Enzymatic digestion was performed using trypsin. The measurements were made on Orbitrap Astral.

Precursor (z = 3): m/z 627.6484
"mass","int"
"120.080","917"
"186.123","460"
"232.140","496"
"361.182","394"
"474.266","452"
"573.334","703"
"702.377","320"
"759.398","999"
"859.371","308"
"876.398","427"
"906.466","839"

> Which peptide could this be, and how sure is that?
1. NVQGWGYAVFGEVIEGR (very strong)

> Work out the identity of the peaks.
232.140 = y(2) +GR; 361.182 = y(3) +E; 474.266 = y(4) +I; 573.334 = y(5) +V; 702.377 = y(6) +E; 759.398 = y(7) +G; 906.466 = y(8) +F; 876.398 = b(8); 859.371 = b(8)-NH3; 186.123 = a(2); 120.080 = Imm-F

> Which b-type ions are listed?
b8.

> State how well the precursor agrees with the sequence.
We calculate m/z 627.6478, so the error is +0.9 ppm.

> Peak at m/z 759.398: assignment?
The peak at m/z 759.398 comes from y(7), that is, the last 7 residues (GEVIEGR), charge 1+.